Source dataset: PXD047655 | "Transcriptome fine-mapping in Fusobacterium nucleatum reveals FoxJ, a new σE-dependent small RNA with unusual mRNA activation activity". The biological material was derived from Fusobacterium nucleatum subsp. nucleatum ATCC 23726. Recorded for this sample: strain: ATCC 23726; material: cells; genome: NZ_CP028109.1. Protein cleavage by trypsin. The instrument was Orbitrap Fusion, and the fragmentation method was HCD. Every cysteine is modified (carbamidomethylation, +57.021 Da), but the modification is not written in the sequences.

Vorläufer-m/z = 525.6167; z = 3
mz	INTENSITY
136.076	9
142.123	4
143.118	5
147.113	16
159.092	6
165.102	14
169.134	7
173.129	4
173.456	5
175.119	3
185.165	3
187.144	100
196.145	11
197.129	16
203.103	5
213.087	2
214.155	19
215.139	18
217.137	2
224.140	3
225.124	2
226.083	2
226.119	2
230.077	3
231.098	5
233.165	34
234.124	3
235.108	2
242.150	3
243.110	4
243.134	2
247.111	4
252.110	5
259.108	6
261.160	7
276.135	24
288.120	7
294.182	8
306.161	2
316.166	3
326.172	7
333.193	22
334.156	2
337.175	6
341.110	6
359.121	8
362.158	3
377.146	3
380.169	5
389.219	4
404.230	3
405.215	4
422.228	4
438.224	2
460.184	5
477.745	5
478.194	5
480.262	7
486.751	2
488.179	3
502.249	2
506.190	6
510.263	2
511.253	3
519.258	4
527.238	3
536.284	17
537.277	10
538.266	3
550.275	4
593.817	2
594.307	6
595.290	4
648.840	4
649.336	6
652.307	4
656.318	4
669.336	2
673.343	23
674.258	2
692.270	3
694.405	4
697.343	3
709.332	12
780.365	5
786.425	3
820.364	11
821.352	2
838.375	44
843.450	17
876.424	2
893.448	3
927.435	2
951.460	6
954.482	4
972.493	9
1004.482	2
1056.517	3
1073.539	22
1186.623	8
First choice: IFQITEGIHNQFK (0.99)
Elemental formula: C73H111N19O20 | Calculated mass: 1573.8253 Da | Explained intensity: 32% | Protein match: Alpha-1,4 glucan phosphorylase (glgP, D5RDL7) | Protein's organism: Fusobacterium nucleatum | Neutral mass: 1573.828 Da | Stretches of unproven order: I1-F2, N10-Q11
What each peak is: a2 = 233.165, y5 = 673.343, y9 = 1073.539, y7 = 843.450, y4 = 536.284, y1 = 147.113, y9²⁺ = 537.277, y8 = 972.493, y10 = 1186.623, y2 = 294.182, b2 = 261.160, internal TEG = 288.120, y11-NH3²⁺ = 649.336, y5²⁺ = 337.175, y8-H2O²⁺ = 477.745, internal HNQ = 380.169, y5-NH3 = 656.318, y3-NH3 = 405.215, y8-H2O = 954.482, y7²⁺ = 422.228, y11-H2O²⁺ = 648.840, y4-NH3 = 519.258, b3 = 389.219, y9-NH3 = 1056.517, internal HNQF = 527.238, y6 = 786.425, y3-H2O = 404.230, y10²⁺ = 593.817, y8²⁺ = 486.751